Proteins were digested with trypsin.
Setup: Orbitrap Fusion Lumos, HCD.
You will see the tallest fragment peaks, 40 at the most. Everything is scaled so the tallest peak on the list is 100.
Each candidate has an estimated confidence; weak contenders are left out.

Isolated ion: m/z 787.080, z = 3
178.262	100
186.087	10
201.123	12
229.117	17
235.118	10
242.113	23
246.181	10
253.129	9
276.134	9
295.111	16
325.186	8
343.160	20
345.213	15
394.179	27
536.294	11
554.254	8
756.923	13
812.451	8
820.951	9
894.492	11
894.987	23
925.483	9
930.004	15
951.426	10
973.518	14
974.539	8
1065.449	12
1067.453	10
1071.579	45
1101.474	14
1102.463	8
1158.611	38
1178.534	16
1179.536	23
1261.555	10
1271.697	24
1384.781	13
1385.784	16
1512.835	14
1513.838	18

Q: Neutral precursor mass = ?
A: Using (m/z − 1.00728) × 3, the mass is 2358.218 Da.

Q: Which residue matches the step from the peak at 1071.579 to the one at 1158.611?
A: Delta = 87.032; match: serine (S) (residue mass 87.032).

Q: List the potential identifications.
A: LDNASAFQGAIISPHYDSLLVK, 99%

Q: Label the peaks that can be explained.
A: 186.087 -> int. NA | 201.123 -> a2+ | 229.117 -> b2+ | 235.118 -> int. PH | 246.181 -> y2+ | 276.134 -> int. FQ | 343.160 -> b3+ | 536.294 -> y9++ | 554.254 -> b6-H2O+ | 756.923 -> y14++ | 820.951 -> y15++ | 894.492 -> y16++ | 894.987 -> y16++ isotope | 930.004 -> y17++ | 973.518 -> y18++ | 1071.579 -> y9+ | 1158.611 -> y10+ | 1271.697 -> y11+ | 1384.781 -> y12+ | 1385.784 -> y12+ isotope | 1512.835 -> y14+ | 1513.838 -> y14+ isotope

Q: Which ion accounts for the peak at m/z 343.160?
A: For m/z 343.160, the assignment is b3+: the first 3 residues (LDN), charge 1+.

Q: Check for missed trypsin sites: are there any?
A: Missed sites: 0.